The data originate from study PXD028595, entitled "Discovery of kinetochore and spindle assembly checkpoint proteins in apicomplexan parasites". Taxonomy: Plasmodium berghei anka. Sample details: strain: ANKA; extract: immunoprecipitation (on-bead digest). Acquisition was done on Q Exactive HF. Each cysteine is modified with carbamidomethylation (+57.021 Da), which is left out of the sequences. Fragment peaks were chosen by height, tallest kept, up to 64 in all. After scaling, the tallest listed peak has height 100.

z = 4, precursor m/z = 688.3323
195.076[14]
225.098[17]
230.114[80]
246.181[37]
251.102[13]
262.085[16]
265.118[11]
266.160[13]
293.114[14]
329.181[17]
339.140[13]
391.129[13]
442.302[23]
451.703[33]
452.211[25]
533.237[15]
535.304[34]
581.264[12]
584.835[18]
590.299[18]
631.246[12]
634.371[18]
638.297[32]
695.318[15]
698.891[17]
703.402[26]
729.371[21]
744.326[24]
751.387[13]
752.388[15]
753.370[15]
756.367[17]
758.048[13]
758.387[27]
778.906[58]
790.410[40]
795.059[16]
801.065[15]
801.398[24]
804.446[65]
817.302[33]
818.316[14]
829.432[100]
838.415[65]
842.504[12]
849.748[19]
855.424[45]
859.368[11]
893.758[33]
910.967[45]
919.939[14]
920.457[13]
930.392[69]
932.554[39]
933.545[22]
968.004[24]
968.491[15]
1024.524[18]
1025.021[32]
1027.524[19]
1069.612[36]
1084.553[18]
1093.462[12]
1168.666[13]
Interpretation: ADYESHNLYTCEVVHKTSSSPVVK [0.99]
Modifications: only the fixed ones
Formula: C119H184N32O41S
Theoretical neutral mass: 2749.3017 Da
Precursor error: -0.6 ppm
Residues whose order the peaks leave open: S5-H6, P21-V22, V23-K24
Interpreted peaks: 225.098 = int SH, 246.181 = y2, 262.085 = int TC, 265.118 = int YT, 266.160 = int HK, 293.114 = int YE, 339.140 = int SHN, 391.129 = int TCE, 442.302 = y4, 535.304 = y10++, 584.835 = y11++, 634.371 = y12++, 698.891 = y13++, 703.402 = y7, 758.048 = y20+++, 758.387 = y20+++ 13C, 778.906 = y14++, 801.065 = y21+++, 801.398 = y21+++ 13C, 804.446 = y8, 817.302 = b7, 818.316 = b7 13C, 829.432 = y15++, 855.424 = y22+++, 893.758 = y23+++, 910.967 = y16++, 930.392 = b8, 932.554 = y9, 933.545 = y9 13C, 1024.524 = y18++, 1025.021 = y18++ 13C, 1069.612 = y10, 1084.553 = y19-NH3++, 1093.462 = b9, 1168.666 = y11